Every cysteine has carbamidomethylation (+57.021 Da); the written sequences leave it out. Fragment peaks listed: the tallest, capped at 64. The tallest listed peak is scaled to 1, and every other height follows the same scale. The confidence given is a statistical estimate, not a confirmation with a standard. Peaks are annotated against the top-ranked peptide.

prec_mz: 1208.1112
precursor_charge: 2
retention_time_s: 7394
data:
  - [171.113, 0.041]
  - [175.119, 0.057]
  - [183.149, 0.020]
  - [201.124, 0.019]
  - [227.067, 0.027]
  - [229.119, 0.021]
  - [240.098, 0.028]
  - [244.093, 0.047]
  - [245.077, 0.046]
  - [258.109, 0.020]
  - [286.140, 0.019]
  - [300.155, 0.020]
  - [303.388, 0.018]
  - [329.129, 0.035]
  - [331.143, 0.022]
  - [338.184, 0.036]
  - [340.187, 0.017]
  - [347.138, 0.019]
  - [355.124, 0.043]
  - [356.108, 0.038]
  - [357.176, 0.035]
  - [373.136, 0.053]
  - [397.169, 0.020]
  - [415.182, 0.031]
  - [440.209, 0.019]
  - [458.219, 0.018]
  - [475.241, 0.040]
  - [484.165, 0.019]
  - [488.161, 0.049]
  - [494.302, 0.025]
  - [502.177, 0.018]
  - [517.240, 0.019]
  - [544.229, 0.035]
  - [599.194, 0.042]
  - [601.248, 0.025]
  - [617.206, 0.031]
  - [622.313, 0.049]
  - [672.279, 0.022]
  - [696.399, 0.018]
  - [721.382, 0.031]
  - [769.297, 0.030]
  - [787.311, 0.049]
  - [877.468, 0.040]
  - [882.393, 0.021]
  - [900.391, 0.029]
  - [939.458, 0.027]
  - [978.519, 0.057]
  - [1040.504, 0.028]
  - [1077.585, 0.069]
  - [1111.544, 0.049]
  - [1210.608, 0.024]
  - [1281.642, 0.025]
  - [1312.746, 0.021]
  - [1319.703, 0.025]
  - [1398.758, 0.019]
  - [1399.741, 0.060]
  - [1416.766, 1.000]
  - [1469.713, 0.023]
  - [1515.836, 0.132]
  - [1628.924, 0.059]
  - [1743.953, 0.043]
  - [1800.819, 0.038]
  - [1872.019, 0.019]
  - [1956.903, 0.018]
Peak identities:
175.119 → y1
338.184 → y2
475.241 → y3
622.313 → y4
721.382 → y5
877.468 → y7
978.519 → y8
1077.585 → y9
1319.703 → y11
1416.766 → y12
1515.836 → y13
1628.924 → y14
1743.953 → y15
1872.019 → y16
171.113 → b2
300.155 → b3
415.182 → b4
544.229 → b5
672.279 → b6
787.311 → b7
900.391 → b8
458.219 → y3-NH3
1398.758 → y12-H2O
1399.741 → y12-NH3
397.169 → b4-H2O
769.297 → b7-H2O
882.393 → b8-H2O
201.124 → VT internal
227.067 → ED-H2O internal
229.119 → DL internal
240.098 → EQ-H2O internal
244.093 → QD internal
245.077 → ED internal
258.109 → EQ internal
340.187 → PLE internal
355.124 → DEQ-H2O internal
357.176 → QDL internal
373.136 → DEQ internal
488.161 → DEQD internal
502.177 → EDEQ internal
Best hit: GIEDEQDLVPLEVTGVVFHYR, 99%
Modified residues: none | Molecular formula: C109H167N27O35 | Mass error: -1.6 ppm | Bond coverage: 17 of 20 | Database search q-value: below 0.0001 | Source protein: Neurocan (NCAN, A0ABI8A9A3) | Protein positions: 161-181 | Stretches of unproven order: G1-I2, L11-E12, G15-V16
Further peaks fit a co-eluting peptide: VSCLGVTDDGMAVATGSWDSFLK/2 at m/z 1208.60, with b3 347.138, y8 939.458, y9 1040.504, y10 1111.544, y11 1210.608, y12 1281.642, y14 1469.713, y17 1800.819, y19 1956.903

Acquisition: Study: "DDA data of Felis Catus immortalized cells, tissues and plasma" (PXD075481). Sample source (organism): Felis catus. Conditions of this sample: material: brain tissue; health: healthy. The digestion used trypsin. Tandem mass spectra were obtained on Q Exactive HF by means of HCD fragmentation.